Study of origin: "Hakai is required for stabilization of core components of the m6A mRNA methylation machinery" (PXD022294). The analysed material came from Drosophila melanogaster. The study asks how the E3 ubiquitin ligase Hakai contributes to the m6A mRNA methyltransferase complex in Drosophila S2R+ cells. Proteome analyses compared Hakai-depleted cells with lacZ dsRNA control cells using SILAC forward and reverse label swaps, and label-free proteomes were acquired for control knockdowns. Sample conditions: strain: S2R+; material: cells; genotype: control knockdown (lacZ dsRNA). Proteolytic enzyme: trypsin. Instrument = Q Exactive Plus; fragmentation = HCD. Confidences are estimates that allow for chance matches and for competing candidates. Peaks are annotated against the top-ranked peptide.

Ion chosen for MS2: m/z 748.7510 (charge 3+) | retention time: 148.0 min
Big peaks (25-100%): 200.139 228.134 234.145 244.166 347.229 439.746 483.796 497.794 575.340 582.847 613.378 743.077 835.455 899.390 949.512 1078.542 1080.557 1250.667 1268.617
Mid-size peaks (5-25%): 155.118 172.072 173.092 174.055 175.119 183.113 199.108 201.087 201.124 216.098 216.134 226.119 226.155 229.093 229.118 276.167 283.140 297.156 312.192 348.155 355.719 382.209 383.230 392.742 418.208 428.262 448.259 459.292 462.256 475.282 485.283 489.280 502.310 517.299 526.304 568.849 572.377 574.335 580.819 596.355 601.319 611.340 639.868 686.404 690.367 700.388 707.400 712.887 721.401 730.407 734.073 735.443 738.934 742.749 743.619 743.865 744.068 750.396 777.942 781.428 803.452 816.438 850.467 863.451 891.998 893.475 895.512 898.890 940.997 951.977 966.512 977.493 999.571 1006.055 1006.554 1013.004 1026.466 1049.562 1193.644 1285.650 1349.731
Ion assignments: y2 234.145, y3 347.229, y4 462.256, y5 575.340, y6 690.367, y7 803.452, y8 966.512, y9 1080.557, y10 1193.644, y11 1250.667, y12 1349.731, y15^2 816.438, b4 428.262, b5 485.283, b6 613.378, b7^2 355.719, b9 895.512, b9^2 448.259, b10^2 497.794, b11^2 526.304, b12^2 582.847, b13^2 639.868, b14^2 721.401, b15^2 777.942, b16^2 835.455, b17^2 891.998, b18^2 949.512, b19^2 1006.055, b20^2 1049.562, y2-18 216.134, b6-17 596.355, b9-17^2 439.746, b10-17^2 489.280, b11-18^2 517.299, b12-17^2 574.335, b14-17^2 712.887, b18-17^2 940.997, parent-18^3 742.749, parent-17^3 743.077, int(LS-18) 183.113, int(QV-28) 200.139, int(LS) 201.124, int(KP) 226.155, int(QV) 228.134, int(LD) 229.118, int(PGQ) 283.140, int(PGQV) 382.209, b19^2+i 1006.554
Peptide: RGTIGKPGQVGINYLDLDLSK, 0.99
Mods: none; Mass error: +1.7 ppm; Intensity explained: 63%
Looks chimeric with: GNGLM[Oxidation]ADHLTGPNVDYLALQK, charge 3, m/z 748.38; its peaks: b2 172.072, b3 229.093, y4 459.292, y5 572.377, y6 735.443, y7 850.467, b10 1026.466